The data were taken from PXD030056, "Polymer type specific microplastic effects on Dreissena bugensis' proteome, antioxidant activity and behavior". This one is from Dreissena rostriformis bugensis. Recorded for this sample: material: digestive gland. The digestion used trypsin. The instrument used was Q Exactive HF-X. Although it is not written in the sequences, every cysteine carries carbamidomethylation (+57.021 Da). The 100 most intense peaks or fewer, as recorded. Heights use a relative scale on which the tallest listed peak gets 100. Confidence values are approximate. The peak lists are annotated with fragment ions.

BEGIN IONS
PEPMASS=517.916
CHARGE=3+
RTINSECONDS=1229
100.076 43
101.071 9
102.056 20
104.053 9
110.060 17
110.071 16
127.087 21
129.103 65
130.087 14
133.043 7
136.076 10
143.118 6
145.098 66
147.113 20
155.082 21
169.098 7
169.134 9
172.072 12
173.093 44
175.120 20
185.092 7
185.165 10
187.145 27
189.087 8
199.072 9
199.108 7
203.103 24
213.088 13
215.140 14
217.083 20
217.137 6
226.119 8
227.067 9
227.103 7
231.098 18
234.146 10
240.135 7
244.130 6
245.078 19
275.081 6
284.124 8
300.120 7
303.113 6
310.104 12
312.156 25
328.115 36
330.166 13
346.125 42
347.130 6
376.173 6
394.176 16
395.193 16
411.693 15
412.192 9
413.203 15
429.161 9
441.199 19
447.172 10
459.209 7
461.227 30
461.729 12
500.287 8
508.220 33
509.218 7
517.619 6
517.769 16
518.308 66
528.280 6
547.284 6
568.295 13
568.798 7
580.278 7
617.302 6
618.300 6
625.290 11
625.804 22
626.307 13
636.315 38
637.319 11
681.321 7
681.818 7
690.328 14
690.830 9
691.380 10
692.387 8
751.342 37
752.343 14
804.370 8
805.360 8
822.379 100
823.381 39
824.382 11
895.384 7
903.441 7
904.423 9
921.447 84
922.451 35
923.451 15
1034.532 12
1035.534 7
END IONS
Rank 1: not identified
Precursor neutral mass: 1550.726 Da